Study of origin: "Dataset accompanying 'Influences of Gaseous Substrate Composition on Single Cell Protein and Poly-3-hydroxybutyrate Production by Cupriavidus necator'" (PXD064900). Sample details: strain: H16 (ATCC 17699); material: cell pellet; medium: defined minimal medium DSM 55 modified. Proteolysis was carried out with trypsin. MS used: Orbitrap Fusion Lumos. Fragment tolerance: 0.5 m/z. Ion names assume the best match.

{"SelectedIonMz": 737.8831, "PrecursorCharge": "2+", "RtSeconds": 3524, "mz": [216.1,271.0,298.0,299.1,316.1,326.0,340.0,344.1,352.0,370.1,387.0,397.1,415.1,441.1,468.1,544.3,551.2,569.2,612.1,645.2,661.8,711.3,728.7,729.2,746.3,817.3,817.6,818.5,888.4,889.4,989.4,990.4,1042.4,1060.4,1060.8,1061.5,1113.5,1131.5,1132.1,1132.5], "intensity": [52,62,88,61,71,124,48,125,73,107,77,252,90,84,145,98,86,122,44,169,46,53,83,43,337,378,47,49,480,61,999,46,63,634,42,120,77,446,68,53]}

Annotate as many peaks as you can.
216.1 → b3
271.0 → y2-NH3
316.1 → a5
326.0 → b5-H2O
344.1 → b5
387.0 → a6
397.1 → b6-H2O
415.1 → b6
468.1 → b7-H2O
544.3 → y6
569.2 → b8-H2O
645.2 → y7
711.3 → b10-H2O
728.7 → p-H2O(2+)
729.2 → b10
746.3 → y8
817.3 → y9
888.4 → y10
889.4 → y10+i
989.4 → y11
990.4 → y11+i
1060.4 → y12
1113.5 → y13-H2O
1131.5 → y13

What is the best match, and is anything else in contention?
  AGSGAAATAATTGAGALR	very strong

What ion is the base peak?
The ion observed at m/z 989.4 is y11. It represents the last 11 residues (TAATTGAGALR), charge 1+.

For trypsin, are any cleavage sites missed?
None present.